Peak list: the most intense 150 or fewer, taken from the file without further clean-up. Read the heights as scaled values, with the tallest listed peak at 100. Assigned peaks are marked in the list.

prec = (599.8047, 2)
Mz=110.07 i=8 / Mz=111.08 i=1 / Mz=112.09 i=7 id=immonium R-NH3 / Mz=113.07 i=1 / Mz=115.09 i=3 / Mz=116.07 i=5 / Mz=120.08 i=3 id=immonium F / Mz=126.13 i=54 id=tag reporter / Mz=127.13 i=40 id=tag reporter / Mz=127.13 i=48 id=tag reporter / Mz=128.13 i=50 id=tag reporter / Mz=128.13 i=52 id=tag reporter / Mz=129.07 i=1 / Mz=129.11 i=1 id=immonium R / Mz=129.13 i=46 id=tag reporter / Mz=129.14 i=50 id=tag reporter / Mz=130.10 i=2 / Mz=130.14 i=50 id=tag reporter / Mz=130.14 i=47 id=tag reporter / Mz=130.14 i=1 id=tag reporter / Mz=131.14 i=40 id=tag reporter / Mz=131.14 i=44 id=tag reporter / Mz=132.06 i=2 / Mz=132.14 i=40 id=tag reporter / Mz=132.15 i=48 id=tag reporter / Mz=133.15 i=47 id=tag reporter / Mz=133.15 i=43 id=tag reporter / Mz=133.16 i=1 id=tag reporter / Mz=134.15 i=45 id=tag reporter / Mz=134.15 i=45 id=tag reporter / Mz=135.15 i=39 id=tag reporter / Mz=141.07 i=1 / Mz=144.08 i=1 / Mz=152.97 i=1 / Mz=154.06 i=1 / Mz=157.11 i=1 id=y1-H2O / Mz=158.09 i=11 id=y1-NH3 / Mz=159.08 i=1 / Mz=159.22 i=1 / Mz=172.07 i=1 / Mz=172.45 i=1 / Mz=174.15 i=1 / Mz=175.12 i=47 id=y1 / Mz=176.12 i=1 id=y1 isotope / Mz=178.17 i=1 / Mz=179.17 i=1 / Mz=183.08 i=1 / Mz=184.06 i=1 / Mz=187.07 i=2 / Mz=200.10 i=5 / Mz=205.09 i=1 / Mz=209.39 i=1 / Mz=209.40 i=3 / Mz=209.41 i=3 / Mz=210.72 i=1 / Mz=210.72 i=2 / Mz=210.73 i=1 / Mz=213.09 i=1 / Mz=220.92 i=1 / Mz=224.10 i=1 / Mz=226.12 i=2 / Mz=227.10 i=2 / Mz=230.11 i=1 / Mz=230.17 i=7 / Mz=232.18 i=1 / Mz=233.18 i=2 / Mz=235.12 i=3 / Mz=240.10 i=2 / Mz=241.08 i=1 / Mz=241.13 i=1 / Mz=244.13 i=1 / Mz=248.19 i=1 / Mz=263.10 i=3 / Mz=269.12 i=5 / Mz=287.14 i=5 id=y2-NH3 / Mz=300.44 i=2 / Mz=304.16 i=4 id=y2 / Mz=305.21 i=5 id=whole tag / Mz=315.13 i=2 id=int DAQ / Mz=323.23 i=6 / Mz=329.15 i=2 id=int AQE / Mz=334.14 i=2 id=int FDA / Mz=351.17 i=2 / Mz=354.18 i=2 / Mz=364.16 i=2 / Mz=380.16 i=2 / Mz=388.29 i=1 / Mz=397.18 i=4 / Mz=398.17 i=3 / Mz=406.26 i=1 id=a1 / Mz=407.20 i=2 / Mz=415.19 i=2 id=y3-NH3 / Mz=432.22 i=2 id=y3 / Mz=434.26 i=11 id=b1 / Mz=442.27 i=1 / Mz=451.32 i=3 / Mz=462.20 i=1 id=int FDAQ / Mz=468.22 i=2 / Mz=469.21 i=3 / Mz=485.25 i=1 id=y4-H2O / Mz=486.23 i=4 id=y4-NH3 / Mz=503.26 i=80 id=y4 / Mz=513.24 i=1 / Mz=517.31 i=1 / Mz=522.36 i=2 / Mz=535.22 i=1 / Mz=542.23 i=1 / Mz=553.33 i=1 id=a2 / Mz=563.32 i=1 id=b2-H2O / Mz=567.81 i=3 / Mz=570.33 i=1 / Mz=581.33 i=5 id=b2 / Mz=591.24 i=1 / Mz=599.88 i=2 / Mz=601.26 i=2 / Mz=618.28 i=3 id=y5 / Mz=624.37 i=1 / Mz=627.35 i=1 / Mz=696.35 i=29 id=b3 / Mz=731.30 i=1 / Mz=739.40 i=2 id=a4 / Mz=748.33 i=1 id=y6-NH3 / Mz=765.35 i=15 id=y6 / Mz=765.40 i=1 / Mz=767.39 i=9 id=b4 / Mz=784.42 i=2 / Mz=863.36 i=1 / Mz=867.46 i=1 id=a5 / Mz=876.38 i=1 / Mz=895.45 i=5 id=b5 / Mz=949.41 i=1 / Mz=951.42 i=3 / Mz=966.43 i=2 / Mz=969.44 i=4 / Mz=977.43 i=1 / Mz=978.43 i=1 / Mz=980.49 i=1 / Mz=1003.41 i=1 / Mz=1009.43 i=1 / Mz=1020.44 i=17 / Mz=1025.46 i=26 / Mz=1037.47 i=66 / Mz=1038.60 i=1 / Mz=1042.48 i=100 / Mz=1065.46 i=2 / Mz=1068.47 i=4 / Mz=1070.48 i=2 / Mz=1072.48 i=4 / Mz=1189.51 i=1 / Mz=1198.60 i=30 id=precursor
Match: (tmtpro)-EFDAQER
P(correct): 99%
PTMs: a TMTpro tag on the N-terminus
Chemical formula: C45[13C]7H80N12[15N]2O18
Precursor error: -0.2 ppm
Intensity explained: 75%
Bonds covered: 6 of 6
Taxon: Homo sapiens
Measured neutral mass: 1197.595 Da
Order taken from the database: none

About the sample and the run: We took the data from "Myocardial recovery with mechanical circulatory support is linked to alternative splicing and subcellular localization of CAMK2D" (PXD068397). The sample derives from Homo sapiens. Proteins were proteolysed with trypsin. Note that the instrument was Q Exactive HF-X. Charge deconvolution was applied to those fragments whose charge was readable.